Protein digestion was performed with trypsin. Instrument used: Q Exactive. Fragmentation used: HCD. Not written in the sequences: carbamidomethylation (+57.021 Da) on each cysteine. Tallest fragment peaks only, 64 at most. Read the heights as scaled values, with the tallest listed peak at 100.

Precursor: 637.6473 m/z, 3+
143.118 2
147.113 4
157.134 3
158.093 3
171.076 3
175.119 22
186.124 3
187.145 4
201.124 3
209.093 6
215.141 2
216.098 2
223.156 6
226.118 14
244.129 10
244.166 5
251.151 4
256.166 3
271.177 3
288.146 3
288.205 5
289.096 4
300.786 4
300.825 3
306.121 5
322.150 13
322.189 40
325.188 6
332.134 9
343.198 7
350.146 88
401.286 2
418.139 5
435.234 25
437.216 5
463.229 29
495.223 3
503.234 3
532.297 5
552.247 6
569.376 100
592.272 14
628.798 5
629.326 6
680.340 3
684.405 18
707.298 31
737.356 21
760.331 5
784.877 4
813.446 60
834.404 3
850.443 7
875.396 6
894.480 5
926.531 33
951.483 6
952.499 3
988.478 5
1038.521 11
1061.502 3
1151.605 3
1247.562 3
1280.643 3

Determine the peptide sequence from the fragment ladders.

The precursor sits at m/z 637.6473 with charge 3+, so the neutral mass is 1909.920 Da.

y ladder, starting at 19.018 for water plus a proton, read from the C-terminus:
y1 175.119: +156.101 = R
y2 322.189: +147.070 = F
y3 437.216: +115.027 = D
y4 552.247: +115.031 = D
y5 680.340: +128.093 = K
y6 737.356: +57.016 = G
y7 850.443: +113.087 = L/I
y8 951.483: +101.040 = T
y9 1038.521: +87.038 = S
y10 1151.605: +113.084 = L/I
y11 1280.643: +129.038 = E
MH+ - last y ion: 630.28 = a gap (residues unknown)

From the N-terminus, the b series, with one proton (1.007) as its origin:
b2 244.129: +243.122 = tentatively D + K, or R + S, order unknown
b3 343.198: +99.069 = V
b4 503.234: +160.036 = C(+57.02)
b6 760.331: +257.097 = tentatively A + W, or C(+57.02) + P, or E + Q, order unknown
b(n) 1061.502: +301.171 = a gap (residues unknown)

Joining the ladders at b 503.234 and y 1280.643: 128.06 = Q

Reading, N- to C-terminus: {243.122}VCQELSTLGKDDFR (unresolved stretches are given as masses). L is written for L/I.

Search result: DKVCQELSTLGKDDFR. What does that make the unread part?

243.122 = DK (calculated 243.122)
Calculated mass 1909.920 Da; observed 1909.920 Da.

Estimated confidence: very high
Assignments:
322.189 → y2
175.119 → y1
737.356 → y6
226.118 → b2-H2O
1038.521 → y9
244.129 → b2
343.198 → b3
850.443 → y7
552.247 → y4
951.483 → y8
325.188 → b3-H2O
418.139 → int(CQE)
437.216 → y3
760.331 → b6
784.877 → y13²⁺
158.093 → y1-NH3
1151.605 → y10
1280.643 → y11
834.404 → y14²⁺
680.340 → y5
1061.502 → b9
503.234 → b4